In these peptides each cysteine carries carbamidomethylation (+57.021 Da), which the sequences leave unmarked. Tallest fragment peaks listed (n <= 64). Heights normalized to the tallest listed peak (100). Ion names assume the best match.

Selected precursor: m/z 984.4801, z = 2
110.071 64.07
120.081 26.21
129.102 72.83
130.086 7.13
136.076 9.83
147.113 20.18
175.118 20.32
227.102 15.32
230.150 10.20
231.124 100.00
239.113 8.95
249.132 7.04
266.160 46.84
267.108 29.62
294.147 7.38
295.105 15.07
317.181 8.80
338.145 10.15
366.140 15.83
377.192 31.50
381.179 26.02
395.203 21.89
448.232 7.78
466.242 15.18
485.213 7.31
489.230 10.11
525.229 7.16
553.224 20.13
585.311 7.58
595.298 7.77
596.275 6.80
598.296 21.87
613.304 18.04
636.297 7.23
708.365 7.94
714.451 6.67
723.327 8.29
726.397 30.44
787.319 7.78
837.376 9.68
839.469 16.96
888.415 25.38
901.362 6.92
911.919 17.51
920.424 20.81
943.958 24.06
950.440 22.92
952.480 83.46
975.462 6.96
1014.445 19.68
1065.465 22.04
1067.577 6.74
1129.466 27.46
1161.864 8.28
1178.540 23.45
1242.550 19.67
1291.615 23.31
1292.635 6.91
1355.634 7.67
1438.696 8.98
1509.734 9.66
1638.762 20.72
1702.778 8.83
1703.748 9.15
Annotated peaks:
m/z 110.071: imm. H
m/z 120.081: imm. F
m/z 129.102: y1-18
m/z 130.086: y1-17
m/z 147.113: y1
m/z 230.150: y2-64
m/z 239.113: HE-28 internal
m/z 249.132: b2-17
m/z 266.160: b2
m/z 267.108: HE internal
m/z 294.147: y2
m/z 317.181: y3-64
m/z 338.145: HEA internal
m/z 377.192: b3-18
m/z 381.179: y3
m/z 395.203: b3
m/z 448.232: b4-18
m/z 466.242: b4
m/z 485.213: HEAF internal
m/z 489.230: y5-64
m/z 553.224: y5
m/z 585.311: a5
m/z 595.298: b5-18
m/z 596.275: b5-17
m/z 613.304: b5
m/z 636.297: y6-64
m/z 708.365: b12^2+
m/z 723.327: y7-64
m/z 726.397: b6
m/z 787.319: y7
m/z 839.469: b7
m/z 901.362: y8
m/z 911.919: y16-17^2+
m/z 920.424: y16^2+
m/z 975.462: parent-18^2+
m/z 1014.445: y9
m/z 1067.577: b9
m/z 1129.466: y10
m/z 1242.550: y11
m/z 1355.634: y12
m/z 1509.734: y14-64
m/z 1702.778: y15
Call: KHEAFLLDLNSFGDSM[+15.9949]K
Estimated confidence: 0.99
Modifications: oxidation on M16
Chemical formula: C87H134N22O28S
Monoisotopic mass: 1966.9459 Da
Intensity explained: 59%
Cleavages seen: 14 of 16
Species: Homo sapiens
Measured neutral mass: 1966.946 Da
Residues whose order the peaks leave open: S11-F12, G13-D14

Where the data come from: Origin (species): Homo sapiens. Conditions of this sample: strain: primary erythroid progenitor (CFU-E) cells; material: whole cell lysate; clinical group: healthy donor; treatment: unstimulated, growth factor deprived; method: label-free LC-MS/MS, Q Exactive. Digest: trypsin. The fragments were produced by HCD.